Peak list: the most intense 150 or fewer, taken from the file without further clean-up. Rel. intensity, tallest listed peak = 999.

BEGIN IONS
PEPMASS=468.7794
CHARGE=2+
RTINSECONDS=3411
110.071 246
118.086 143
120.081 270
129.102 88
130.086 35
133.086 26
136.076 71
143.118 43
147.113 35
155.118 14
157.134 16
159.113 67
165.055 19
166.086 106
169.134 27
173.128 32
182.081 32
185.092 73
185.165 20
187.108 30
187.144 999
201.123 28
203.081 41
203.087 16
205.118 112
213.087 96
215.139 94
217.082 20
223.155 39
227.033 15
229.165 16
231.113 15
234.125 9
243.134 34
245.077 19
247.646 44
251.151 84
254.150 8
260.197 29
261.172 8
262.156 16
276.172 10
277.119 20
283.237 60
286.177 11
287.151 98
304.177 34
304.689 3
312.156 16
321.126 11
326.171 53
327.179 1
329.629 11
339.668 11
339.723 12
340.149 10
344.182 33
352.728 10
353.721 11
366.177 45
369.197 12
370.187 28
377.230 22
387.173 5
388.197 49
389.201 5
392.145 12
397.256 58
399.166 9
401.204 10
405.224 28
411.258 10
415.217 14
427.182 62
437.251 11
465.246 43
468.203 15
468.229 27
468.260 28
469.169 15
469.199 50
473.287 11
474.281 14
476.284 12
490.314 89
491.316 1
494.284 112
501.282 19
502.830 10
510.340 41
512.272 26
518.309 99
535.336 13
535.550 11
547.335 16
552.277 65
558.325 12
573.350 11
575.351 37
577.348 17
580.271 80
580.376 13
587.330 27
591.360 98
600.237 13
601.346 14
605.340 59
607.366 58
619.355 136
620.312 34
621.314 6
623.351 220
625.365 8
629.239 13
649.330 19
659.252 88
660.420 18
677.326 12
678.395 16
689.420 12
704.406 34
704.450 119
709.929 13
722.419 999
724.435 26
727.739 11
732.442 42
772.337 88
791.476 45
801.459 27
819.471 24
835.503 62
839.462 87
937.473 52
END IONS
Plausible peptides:
1. TIFRTISV: high, 99%
Chemical formula: C43H73N11O12
Monoisotopic mass: 935.5440 Da
Mass error: +0.2 ppm
Intensity explained: 50%
Cleavages seen: 7 of 7
Species: Homo sapiens
Neutral mass: 935.544 Da
Order not shown by the fragments: none
Ions assigned: 118.086 y1+ +V; 205.118 y2+ +S; 575.351 y5+ +RTI; 722.419 y6+ +F; 835.503 y7+ +I; 215.139 b2+ +TI; 518.309 b4+ +FR; 619.355 b5+ +T; 732.442 b6+ +I; 819.471 b7+ +S; 187.108 y2-H2O+; 558.325 y5-NH3+; 704.406 y6-H2O+; 501.282 b4-NH3+; 601.346 b5-H2O+; 801.459 b7-H2O+; 187.144 a2+; 490.314 a4+; 591.360 a5+; 704.450 a6+; 791.476 a7+; 173.128 internal IS-CO; 201.123 internal IS; 304.177 internal FR; 405.224 internal FRT; 120.081 immonium F; 491.316 a4+ isotope

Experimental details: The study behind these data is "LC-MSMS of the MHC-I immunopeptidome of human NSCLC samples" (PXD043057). Sampled organism(s): Homo sapiens. These are peptides measured without any protease digest. Spectra were acquired on orbitrap.